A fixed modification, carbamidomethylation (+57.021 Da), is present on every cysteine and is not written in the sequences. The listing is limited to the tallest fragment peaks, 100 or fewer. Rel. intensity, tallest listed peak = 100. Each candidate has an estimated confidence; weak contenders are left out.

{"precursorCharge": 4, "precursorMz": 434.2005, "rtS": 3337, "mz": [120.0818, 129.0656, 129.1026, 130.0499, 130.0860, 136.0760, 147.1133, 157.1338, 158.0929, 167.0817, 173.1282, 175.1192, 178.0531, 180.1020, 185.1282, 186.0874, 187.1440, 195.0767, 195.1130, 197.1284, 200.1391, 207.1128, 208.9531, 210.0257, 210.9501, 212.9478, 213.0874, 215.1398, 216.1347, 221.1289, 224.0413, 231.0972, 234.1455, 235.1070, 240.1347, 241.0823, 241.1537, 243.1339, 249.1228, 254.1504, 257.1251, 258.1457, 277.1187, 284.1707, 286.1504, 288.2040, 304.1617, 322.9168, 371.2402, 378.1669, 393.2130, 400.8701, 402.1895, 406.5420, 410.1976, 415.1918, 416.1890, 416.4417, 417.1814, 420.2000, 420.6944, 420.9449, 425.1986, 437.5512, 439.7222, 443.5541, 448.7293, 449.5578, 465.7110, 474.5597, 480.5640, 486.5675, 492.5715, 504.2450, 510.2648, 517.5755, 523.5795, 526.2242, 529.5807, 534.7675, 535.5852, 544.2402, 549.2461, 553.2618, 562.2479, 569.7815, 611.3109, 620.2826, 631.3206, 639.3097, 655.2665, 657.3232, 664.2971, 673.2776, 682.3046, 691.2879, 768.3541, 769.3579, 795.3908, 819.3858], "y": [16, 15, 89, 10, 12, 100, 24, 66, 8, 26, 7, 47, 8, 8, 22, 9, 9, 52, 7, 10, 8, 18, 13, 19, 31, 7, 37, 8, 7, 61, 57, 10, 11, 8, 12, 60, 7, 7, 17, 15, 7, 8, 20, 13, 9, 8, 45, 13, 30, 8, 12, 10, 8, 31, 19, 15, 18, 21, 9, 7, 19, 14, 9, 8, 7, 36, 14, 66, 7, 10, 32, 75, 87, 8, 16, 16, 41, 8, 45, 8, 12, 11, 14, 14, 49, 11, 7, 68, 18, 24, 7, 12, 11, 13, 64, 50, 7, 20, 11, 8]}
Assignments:
mz,ion
175.1192,y1 +R
304.1617,y2 +E
562.2479,y4 +EE
691.2879,y5 +E
819.3858,y6 +K
410.1976,y6²⁺
406.5420,y9³⁺ +RLE
449.5578,y10³⁺ +E
492.5715,y11³⁺ +E
535.5852,y12³⁺ +E
673.2776,b5
158.0929,y1-NH3
286.1504,y2-H2O
415.1918,y3-H2O
544.2402,y4-H2O
465.7110,y7-H2O²⁺
241.0823,b2-H2O
655.2665,b5-H2O
768.3541,b6-H2O
231.0972,a2
Assignment: EEEERLEKEEEER
Reliability: firm
PTMs: none
Elemental formula: C69H112N20O32
Precursor error: -1.3 ppm
Intensity explained: 25%
Bond coverage: 10 of 12
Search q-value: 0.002
Species: Saccharomyces cerevisiae
Measured neutral mass: 1732.773 Da
Stretches of unproven order: L6-E7

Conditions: The specimen is from Saccharomyces cerevisiae. FLAG-tagged Xrn1 interactome affinity purified from yeast, separated by SDS-PAGE, in-gel trypsin digestion, LC-MS/MS on Q Exactive. Protease used: trypsin. For these measurements the instrument was Q Exactive and fragmentation was done by HCD.